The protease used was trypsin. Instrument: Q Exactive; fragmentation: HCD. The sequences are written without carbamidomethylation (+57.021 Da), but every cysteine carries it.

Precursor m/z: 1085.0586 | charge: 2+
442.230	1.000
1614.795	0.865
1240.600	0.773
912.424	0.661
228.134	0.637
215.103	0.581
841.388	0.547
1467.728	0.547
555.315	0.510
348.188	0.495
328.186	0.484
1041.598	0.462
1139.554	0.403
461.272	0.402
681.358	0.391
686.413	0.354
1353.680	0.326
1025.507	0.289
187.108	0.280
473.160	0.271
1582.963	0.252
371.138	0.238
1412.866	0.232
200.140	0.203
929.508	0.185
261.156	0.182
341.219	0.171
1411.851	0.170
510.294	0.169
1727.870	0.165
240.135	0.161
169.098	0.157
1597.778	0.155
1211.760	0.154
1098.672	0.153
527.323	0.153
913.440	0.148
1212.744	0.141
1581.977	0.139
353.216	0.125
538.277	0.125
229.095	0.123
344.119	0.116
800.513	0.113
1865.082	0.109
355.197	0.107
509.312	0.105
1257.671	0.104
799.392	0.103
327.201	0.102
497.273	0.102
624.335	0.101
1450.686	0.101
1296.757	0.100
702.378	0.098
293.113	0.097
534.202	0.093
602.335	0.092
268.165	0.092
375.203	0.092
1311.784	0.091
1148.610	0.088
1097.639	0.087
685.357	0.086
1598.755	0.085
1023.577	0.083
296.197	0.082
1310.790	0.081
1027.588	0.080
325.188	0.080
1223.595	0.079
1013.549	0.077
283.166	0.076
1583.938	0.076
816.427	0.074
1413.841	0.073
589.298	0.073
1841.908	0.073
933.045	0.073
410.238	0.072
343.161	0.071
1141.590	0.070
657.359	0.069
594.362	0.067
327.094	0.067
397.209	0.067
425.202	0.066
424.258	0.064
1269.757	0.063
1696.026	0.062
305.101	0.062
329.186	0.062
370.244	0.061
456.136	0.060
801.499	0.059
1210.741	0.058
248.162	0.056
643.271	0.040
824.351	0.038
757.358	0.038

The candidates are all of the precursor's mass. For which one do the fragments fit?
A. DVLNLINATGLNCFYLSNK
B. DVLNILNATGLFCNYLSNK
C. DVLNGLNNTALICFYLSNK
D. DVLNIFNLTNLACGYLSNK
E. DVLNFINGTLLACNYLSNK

D

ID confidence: confident, 99%
What each peak is: y2 = 261.156 | y3 = 348.188 | y4 = 461.272 | y5 = 624.335 | y6 = 681.358 | y7 = 841.388 | y8 = 912.424 | y9 = 1025.507 | y10 = 1139.554 | y11 = 1240.600 | y12 = 1353.680 | y13 = 1467.728 | y14 = 1614.795 | y15 = 1727.870 | y16 = 1841.908 | b2 = 215.103 | b3 = 328.186 | b4 = 442.230 | b5 = 555.315 | b6 = 702.378 | b7 = 816.427 | b8 = 929.508 | y14-NH3 = 1597.778 | b4-NH3 = 425.202 | b6-NH3 = 685.357 | b7-NH3 = 799.392 | a2 = 187.108 | a5 = 527.323 | internal LN-CO = 200.140 | internal LN = 228.134 | internal VLN = 327.201 | internal LNI = 341.219 | internal NIF = 375.203